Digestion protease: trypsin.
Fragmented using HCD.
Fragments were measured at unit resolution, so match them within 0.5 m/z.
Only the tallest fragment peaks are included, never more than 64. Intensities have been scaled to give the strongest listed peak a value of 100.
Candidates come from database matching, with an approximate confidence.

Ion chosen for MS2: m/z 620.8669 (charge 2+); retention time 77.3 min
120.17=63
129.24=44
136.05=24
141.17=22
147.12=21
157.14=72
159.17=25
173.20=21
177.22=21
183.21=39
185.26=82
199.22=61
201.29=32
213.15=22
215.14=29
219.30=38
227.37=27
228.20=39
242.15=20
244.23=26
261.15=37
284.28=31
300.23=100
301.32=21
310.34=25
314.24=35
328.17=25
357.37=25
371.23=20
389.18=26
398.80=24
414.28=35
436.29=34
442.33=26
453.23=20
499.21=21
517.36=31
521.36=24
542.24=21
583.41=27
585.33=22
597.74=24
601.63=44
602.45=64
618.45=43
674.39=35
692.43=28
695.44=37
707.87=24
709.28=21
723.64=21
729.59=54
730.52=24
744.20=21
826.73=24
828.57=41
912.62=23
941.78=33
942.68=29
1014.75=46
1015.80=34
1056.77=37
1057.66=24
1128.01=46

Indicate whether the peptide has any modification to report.
Negative.

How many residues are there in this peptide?
It contains 11 residues.

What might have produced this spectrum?
1) IADLVQLVQNK (prob. 99%)

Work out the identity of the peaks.
- y1-H2O, 129.24
- y1, 147.12
- a2, 157.14
- b2, 185.26
- y2-NH3, 244.23
- y2, 261.15
- b3, 300.23
- y3-H2O, 371.23
- y3, 389.18
- y5, 601.63
- y6, 729.59
- y6 M+1, 730.52
- y7, 828.57
- y8, 941.78
- y9, 1056.77
- y9 M+1, 1057.66
- y10, 1128.01

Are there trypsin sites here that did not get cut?
None present.

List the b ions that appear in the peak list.
b2 and b3.

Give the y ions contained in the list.
y1, y2, y3, y5, y6, y7, y8, y9 and y10.

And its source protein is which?
Glyceraldehyde-3-phosphate dehydrogenase (DR_1343, Q9RUP1), residues 319 to 329.